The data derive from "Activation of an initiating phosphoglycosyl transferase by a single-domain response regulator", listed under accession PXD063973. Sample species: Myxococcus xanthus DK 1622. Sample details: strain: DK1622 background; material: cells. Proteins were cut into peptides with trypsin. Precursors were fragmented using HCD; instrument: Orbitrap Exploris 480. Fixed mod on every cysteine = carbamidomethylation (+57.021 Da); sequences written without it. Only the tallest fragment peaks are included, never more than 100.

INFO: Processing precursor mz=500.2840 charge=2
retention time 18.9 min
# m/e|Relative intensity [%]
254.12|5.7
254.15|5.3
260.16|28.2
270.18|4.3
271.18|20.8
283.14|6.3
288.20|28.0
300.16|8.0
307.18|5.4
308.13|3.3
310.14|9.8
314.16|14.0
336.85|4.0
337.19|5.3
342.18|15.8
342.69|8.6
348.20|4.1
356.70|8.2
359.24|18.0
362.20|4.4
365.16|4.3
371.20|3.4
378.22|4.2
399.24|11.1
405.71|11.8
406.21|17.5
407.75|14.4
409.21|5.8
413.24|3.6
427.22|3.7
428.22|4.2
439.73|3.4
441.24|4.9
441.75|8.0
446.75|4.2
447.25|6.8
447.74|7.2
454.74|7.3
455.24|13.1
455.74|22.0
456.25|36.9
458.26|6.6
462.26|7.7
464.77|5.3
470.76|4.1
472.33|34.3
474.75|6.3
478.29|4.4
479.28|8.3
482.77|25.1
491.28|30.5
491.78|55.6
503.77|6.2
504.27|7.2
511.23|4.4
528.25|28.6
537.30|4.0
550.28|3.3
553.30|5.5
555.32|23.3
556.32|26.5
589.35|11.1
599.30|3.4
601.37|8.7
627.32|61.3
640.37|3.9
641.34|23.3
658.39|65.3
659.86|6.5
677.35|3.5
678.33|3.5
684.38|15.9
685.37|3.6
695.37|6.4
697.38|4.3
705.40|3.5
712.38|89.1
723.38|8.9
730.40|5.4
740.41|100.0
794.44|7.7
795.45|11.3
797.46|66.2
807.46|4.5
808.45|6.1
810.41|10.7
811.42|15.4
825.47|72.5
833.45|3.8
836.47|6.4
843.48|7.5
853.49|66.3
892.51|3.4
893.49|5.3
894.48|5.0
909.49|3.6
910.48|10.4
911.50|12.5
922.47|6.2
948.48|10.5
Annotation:
288.20	y2
359.24	y3
472.33	y4
601.37	y5
658.39	y6
407.75	y7^2
464.77	y8^2
528.25	b5
641.34	b6
712.38	b7
413.24	b8^2
271.18	y2-NH3
797.46	y7-NH3
399.24	y7-NH3^2
911.50	y8-NH3
511.23	b5-NH3
807.46	b8-H2O
684.38	a7
491.28	precursor-H2O^2
491.78	precursor-NH3^2
Hits:
* ANRGEIAIR, 70%
* ANRGEIALR, 15%
Neutral mass: 998.553 Da